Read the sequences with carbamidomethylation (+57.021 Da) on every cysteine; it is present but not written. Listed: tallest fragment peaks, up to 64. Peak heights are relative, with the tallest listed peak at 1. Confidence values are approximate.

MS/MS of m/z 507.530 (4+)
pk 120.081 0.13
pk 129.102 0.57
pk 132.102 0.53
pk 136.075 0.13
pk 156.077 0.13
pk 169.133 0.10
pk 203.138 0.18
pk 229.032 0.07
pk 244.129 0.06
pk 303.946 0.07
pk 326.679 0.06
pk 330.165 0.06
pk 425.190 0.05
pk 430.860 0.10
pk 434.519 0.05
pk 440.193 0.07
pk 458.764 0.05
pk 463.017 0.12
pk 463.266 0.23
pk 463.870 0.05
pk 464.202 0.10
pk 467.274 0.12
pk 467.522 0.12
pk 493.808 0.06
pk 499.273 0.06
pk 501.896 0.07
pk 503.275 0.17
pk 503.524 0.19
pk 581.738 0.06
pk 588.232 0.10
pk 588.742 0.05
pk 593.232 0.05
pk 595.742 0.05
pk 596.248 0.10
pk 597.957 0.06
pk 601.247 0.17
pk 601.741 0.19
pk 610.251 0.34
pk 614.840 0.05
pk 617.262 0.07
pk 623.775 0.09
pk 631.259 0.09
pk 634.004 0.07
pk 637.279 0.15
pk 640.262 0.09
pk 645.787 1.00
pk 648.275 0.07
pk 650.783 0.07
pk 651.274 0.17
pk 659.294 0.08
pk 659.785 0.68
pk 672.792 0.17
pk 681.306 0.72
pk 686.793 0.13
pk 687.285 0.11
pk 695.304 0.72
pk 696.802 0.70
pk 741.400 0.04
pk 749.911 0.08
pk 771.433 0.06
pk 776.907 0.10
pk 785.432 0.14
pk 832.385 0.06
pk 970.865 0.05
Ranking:
  KERTHFTVRLTEAKPVD (prob. 90%)
Elemental formula: C89H147N27O27 | Calculated mass: 2026.0960 Da | From protein: Large ribosomal subunit protein bL12m (MRPL12, P52815) | Residues: 125-141 | Organism: Homo sapiens | Observed mass: 2026.091 Da
Matched peaks:
mz,ion
330.17,y3 +PVD
614.84,y11(2+)
326.68,b5(2+)
749.91,b12(2+)
785.43,b13(2+) +A
741.40,b12-NH3(2+)
776.91,b13-NH3(2+)
503.28,p-NH3(4+)
120.08,imm F
503.52,p-NH3(4+)+i

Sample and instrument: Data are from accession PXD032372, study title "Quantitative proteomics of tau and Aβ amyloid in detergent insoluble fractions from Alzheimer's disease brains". The specimen is from Homo sapiens. Sample details: material: frontal cortex; clinical group: Alzheimer's disease. Proteins were proteolysed with Lys-N. Instrument used: Orbitrap Eclipse. Fragmentation used: HCD.